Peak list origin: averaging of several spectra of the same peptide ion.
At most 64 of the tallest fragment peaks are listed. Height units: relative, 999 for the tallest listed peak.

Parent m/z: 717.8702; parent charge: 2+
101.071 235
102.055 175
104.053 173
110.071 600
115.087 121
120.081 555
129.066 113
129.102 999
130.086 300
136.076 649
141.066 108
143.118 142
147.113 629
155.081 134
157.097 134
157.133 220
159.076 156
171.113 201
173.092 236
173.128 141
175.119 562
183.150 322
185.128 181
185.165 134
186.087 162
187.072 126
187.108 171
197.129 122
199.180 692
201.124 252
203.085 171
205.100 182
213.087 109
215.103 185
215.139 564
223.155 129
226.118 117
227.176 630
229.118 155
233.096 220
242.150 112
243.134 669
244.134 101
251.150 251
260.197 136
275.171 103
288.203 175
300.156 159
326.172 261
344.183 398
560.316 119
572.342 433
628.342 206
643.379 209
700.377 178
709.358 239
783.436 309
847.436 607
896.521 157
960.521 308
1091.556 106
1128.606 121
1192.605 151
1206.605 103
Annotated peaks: {"y1": 147.113, "y2": 260.197, "y5": 572.342, "y6": 643.379, "y8": 847.436, "y9": 960.521, "y10": 1091.556, "y11": 1192.605, "b2": 243.134, "b3": 344.183, "y1-H2O": 129.102, "y1-NH3": 130.086, "y8-CH4SO": 783.436, "y9-CH4SO": 896.521, "y11-CH4SO": 1128.606, "b3-H2O": 326.172, "a2": 215.139, "p-NH3²⁺": 709.358, "imm(E)": 102.055, "imm(M)": 104.053, "b2 13C": 244.134}
Peptide candidates:
#1 IETMLGM(+15.99)APNTLK [very high]
PTMs: oxidation on M7; Calculated mass: 1433.7258 Da; Explained intensity: 42%; Backbone bonds with an ion: 8 of 12; Protein: Malate synthase G (glcB, P37330); Residues: 409-421; Taxon: Escherichia coli; Order taken from the database: I1-E2, G6-M7, P9-T11

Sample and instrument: Sample: Escherichia coli. Which fragmentation method? HCD.